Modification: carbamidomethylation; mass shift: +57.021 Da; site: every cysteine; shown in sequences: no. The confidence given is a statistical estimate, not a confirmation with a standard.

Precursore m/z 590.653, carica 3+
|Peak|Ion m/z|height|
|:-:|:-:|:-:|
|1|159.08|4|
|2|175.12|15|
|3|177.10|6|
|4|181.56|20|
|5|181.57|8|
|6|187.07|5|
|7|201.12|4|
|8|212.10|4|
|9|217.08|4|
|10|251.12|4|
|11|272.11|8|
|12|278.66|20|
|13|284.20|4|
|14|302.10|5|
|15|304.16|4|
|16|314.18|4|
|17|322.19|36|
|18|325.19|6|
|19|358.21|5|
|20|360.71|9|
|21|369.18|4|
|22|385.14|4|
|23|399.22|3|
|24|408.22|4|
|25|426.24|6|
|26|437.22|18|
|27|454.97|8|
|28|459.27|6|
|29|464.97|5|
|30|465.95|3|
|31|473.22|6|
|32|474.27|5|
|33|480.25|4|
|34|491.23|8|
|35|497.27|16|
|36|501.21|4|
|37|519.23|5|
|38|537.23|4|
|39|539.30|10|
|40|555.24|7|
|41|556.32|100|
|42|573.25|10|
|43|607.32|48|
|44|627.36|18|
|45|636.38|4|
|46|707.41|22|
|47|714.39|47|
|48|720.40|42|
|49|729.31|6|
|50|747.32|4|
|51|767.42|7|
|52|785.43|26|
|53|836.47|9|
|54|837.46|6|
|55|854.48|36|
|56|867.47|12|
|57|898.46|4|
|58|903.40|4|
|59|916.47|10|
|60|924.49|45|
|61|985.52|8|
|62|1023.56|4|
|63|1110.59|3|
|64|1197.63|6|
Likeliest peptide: APNLTPLFMASAPNK(+42.01)R
Confidence: 0.99
Calculated mass: 1768.9294 Da
Explained intensity: 49%
Bonds covered: 9 of 15
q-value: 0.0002
Protein's organism: Saccharomyces cerevisiae
Precursor neutral mass: 1768.937 Da
Residues the ladder does not order: A1-T5, P6-L7, N14-K15
Ion assignments: int. AS = 159.08; y1 = 175.12; int. PN = 212.10; y4^2+ = 278.66; y5^2+ = 314.18; int. PNL = 325.19; int. PLF = 358.21; int. PNLT = 426.24; y3 = 459.27; b5-NH3 = 480.25; b5 = 497.27; y4-NH3 = 539.30; y4 = 556.32; y5 = 627.36; int. PNLTPL = 636.38; b7 = 707.41; y6 = 714.39; y7-H2O = 767.42; y7 = 785.43; b8-H2O = 836.47; b8 = 854.48; y8-H2O = 898.46; y8 = 916.47; b9 = 985.52

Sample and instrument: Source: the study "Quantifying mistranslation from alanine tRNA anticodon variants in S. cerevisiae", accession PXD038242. The sample under study is from Saccharomyces cerevisiae. Conditions of this sample: material: cells; medium: medium lacking leucine and uracil. Protein digestion was performed with trypsin. The instrument was Orbitrap Eclipse, and the fragmentation method was HCD.